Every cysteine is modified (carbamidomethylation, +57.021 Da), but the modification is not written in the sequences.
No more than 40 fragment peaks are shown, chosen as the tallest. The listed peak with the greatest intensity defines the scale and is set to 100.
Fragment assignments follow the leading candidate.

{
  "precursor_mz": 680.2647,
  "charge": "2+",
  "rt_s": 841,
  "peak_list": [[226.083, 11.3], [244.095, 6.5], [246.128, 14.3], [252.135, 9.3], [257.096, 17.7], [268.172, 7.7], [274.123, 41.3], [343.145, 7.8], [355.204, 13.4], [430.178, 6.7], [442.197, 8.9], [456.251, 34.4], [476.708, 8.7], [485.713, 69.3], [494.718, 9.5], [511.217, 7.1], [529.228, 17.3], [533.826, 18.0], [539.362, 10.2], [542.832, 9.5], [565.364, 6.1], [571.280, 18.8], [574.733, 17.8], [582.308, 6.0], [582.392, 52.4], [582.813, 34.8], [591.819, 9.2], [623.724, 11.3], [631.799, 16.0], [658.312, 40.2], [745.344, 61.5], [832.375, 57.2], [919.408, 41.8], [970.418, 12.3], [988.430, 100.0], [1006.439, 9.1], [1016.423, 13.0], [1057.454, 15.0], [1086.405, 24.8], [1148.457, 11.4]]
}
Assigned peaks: 268.17 -> y2, 355.20 -> y3, 456.25 -> y4, 571.28 -> y5, 658.31 -> y6, 745.34 -> y7, 832.38 -> y8, 919.41 -> y9, 1086.41 -> y10, 623.72 -> y11(2+), 274.12 -> b2, 988.43 -> y10-H3PO4, 494.72 -> y10-H3PO4(2+), 1148.46 -> y11-H3PO4, 574.73 -> y11-H3PO4(2+), 343.15 -> b3-H3PO4, 430.18 -> b4-H3PO4, 246.13 -> a2
Possible identities: {"LCS(+79.97)SSSSDTSSR(+6.02)": 0.98}
Mods: phosphorylation on S3 and a heavy SILAC label on R12 | Elemental formula: C40[13C]6H81N16O27PS | Error: +2.3 ppm | Cleavages seen: 10 of 11 | Protein match: Zinc finger C3HC-type protein 1 (ZC3HC1, Q86WB0) | Species: Homo sapiens | Measured neutral mass: 1358.515 Da | Order not shown by the fragments: S11-R12

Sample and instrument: This one is from Homo sapiens. SDS/TCEP lysis, SP3 digestion with Lys-C/trypsin, TiO2 then Fe-NTA phosphopeptide enrichment, high-pH C18 fractionation into 12 concatenated fractions; SILAC (light/medium/heavy) analysed on Q Exactive HF-X. Conditions of this sample: strain: Jurkat (CD22BBz CAR clone) co-incubated with NALM6; material: cells; time: 15 min co-incubation; extract: phosphopeptides (TiO2 and Fe-NTA enrichment); fraction: high pH fraction 11. The protease here was trypsin. The spectra come from Q Exactive HF-X, and fragmentation was by HCD.